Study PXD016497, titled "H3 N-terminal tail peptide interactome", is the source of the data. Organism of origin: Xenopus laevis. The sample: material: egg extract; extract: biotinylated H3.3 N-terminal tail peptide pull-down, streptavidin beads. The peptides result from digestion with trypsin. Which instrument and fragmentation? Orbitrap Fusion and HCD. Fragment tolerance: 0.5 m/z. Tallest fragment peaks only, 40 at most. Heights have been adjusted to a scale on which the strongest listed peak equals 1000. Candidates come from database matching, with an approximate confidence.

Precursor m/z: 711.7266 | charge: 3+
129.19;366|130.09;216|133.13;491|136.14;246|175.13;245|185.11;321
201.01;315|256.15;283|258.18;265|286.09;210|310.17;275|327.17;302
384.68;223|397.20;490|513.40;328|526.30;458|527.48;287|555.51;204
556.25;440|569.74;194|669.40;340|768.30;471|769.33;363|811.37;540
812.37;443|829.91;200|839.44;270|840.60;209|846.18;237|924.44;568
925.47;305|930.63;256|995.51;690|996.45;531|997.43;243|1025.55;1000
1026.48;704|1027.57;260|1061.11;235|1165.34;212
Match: KEVQALVAEGIALVWESYK (confident)
Mods: none
Elemental formula: C99H157N23O29
Calculated monoisotopic mass: 2132.1518 Da
Error: +2.9 ppm
Residues the ladder does not order: K1-E2, V3-A5, E9-G10, V14-W15, Y18-K19
Fragment assignments:
129.19;366 "?"|130.09;216 "?"|133.13;491 "?"|136.14;246 "immonium Y"|175.13;245 "?"|185.11;321 "?"
201.01;315 "?"|256.15;283 "?"|258.18;265 "b2"|286.09;210 "?"|310.17;275 "y2"|327.17;302 "?"
384.68;223 "b7²⁺"|397.20;490 "y3"|513.40;328 "b10²⁺"|526.30;458 "y4"|527.48;287 "?"|555.51;204 "?"
556.25;440 "b5"|569.74;194 "b11²⁺"|669.40;340 "b6"|768.30;471 "?"|769.33;363 "?"|811.37;540 "y6"
812.37;443 "?"|829.91;200 "?"|839.44;270 "b8"|840.60;209 "?"|846.18;237 "?"|924.44;568 "y7"
925.47;305 "y7 M+1"|930.63;256 "?"|995.51;690 "y8"|996.45;531 "y8 M+1"|997.43;243 "?"|1025.55;1000 "b10"
1026.48;704 "b10 M+1"|1027.57;260 "?"|1061.11;235 "?"|1165.34;212 "?"